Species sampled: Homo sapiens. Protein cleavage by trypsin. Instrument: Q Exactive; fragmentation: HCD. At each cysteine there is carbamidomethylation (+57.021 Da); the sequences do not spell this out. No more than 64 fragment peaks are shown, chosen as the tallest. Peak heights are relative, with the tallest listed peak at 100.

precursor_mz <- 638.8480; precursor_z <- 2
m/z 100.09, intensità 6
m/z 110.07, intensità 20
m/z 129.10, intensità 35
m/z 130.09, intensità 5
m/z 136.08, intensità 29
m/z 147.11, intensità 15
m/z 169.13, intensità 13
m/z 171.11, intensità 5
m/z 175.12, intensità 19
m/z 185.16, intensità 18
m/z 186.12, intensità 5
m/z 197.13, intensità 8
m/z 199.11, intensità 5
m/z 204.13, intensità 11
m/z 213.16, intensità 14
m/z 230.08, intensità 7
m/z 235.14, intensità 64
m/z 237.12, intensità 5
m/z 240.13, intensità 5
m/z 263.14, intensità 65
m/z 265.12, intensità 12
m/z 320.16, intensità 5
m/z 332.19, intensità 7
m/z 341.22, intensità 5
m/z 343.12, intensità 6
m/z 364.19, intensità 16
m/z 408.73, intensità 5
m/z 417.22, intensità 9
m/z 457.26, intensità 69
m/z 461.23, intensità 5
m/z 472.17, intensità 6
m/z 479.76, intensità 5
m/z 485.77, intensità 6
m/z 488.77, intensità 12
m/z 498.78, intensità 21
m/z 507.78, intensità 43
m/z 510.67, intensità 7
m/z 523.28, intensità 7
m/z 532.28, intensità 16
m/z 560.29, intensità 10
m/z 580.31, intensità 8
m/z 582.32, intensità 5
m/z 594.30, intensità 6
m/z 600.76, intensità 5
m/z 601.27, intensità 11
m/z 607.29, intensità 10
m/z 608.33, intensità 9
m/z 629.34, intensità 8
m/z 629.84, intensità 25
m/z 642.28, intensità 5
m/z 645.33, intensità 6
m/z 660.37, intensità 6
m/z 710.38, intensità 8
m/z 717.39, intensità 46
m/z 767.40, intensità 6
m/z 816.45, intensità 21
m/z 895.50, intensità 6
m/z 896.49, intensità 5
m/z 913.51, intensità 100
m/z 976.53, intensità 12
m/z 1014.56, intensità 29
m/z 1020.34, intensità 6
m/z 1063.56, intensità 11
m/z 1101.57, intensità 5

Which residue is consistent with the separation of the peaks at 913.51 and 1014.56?
Measured gap 101.05 versus residue mass 101.05: a match to threonine (T).

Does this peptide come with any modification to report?
No.

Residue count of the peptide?
Number of residues: 12.

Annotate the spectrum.
y_1 +K	147.11
y_2 +G	204.13
y_3 +Q	332.19
y_6 +KAE	660.37
y_7 +G	717.39
y_9 +PV	913.51
y_9++	457.26
y_10 +T	1014.56
y_10++	507.78
b_2 +VY	263.14
b_3 +T	364.19
b_4 +P	461.23
b_8	816.45
b_8++	408.73
y_1-H2O	129.10
y_1-NH3	130.09
y_2-H2O	186.12
y_9-H2O	895.50
y_9-NH3	896.49
y_10-H2O++	498.78
y_11-H2O++	580.31
a_2	235.14
parent-H2O++	629.84
internal PV-CO	169.13
internal TP-CO	171.11
internal PV	197.13
internal TP	199.11
internal YT-CO	237.12
internal YT	265.12
internal PVGKAE	582.32
immonium Y	136.08

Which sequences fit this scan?
* VYTPVGKAEQGK (prob. 0.99)

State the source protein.
Puromycin-sensitive aminopeptidase-like protein (NPEPPSL1, A6NEC2), residues 268 to 279 (shared; other genes: 1).

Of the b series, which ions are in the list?
b2, b3, b4 and b8.